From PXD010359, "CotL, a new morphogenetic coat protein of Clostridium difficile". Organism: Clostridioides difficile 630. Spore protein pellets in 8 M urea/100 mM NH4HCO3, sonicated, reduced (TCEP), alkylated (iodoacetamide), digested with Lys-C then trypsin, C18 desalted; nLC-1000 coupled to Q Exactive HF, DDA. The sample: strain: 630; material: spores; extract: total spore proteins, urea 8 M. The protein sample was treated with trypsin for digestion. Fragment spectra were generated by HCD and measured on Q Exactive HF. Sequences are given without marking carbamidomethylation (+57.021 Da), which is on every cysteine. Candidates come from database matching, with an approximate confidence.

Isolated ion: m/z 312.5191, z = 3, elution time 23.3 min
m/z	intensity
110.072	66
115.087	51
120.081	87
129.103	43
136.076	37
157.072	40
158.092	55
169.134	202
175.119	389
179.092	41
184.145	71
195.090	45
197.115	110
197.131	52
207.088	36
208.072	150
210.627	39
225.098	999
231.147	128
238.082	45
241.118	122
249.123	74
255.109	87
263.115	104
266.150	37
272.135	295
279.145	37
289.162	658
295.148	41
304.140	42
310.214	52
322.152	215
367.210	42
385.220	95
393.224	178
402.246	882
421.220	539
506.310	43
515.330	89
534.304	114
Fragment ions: 175.119 y1+ +R, 289.162 y2+ +N, 402.246 y3+ +L, 515.330 y4+ +L, 225.098 b2+ +SH, 322.152 b3+ +P, 421.220 b4+ +V, 534.304 b5+ +L, 158.092 y1-NH3+, 272.135 y2-NH3+, 385.220 y3-NH3+, 207.088 b2-H2O+, 304.140 b3-H2O+, 393.224 a4+, 506.310 a5+, 169.134 int PV-CO, 197.131 int PV, 310.214 int PVL, 110.072 imm H
Assignment: SHPVLLNR, 0.99
Monoisotopic mass: 934.5348 Da | Precursor mass error: +0.7 ppm | Matched intensity: 78% | From protein: DNA-directed RNA polymerase subunit beta' (rpoC, Q18CF3) | Measured neutral mass: 934.535 Da | Residues the ladder does not order: S1-H2